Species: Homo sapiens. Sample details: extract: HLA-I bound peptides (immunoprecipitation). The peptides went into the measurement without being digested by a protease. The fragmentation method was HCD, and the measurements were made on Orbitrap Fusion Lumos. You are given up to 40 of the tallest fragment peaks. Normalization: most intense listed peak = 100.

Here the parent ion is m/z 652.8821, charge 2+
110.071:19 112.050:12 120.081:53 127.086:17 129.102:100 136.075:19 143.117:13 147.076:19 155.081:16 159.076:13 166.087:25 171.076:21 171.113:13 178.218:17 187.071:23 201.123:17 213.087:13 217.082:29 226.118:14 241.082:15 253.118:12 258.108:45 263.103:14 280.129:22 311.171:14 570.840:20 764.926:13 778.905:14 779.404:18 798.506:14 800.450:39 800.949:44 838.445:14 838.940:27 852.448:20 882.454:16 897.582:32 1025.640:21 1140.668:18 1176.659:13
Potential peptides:
* KTLVKEVVQNF [0.99]
Elemental formula: C60H101N15O17
Theoretical neutral mass: 1303.7500 Da
Mass error: -0.3 ppm
Backbone bonds with an ion: 5 of 10
Protein match: Coactosin-like protein (COTL1, Q14019)
Organism: Homo sapiens
Neutral mass: 1303.750 Da
Order taken from the database: T2-V7
Peak annotations:
immonium F: 120.081
y1: 166.087
y2-NH3: 263.103
y2: 280.129
b7: 798.506
b8: 897.582
b9: 1025.640
y10: 1176.659